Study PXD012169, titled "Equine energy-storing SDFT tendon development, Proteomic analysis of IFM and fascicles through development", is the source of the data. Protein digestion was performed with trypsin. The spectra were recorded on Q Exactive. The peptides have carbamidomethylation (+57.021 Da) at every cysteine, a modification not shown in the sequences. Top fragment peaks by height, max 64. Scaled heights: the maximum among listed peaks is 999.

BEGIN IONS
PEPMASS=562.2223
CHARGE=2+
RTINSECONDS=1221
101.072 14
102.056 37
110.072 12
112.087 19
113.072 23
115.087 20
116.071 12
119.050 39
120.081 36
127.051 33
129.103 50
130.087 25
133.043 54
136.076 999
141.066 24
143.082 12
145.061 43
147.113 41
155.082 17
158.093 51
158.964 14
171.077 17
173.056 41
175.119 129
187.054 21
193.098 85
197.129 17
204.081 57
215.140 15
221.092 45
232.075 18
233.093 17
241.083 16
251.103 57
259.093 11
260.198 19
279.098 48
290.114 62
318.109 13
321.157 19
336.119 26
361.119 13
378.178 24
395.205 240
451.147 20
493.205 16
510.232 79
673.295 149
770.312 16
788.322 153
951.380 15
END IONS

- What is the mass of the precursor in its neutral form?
  By the relation M = (m/z − 1.00728) × 2, M is 1122.430 Da.

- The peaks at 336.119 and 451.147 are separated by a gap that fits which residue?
  Peak-to-peak difference 115.028; matches aspartate (D), residue mass 115.027.

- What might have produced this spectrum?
  DGYDYDGYR (99%)

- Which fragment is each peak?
  175.119  y1 +R
395.205  y3 +GY
510.232  y4 +D
673.295  y5 +Y
788.322  y6 +D
951.380  y7 +Y
173.056  b2 +DG
336.119  b3 +Y
451.147  b4 +D
158.093  y1-NH3
321.157  y2-NH3
378.178  y3-NH3
493.205  y4-NH3
770.312  y6-H2O
318.109  b3-H2O
145.061  a2
193.098  internal GY-CO
221.092  internal GY
251.103  internal YD-CO
279.098  internal YD
112.087  immonium R-NH3
136.076  immonium Y

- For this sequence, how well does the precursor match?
  The calculated m/z equals 562.2200; accordingly, the error equals +4.1 ppm.

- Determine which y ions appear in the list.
  y1, y3, y4, y5, y6 and y7.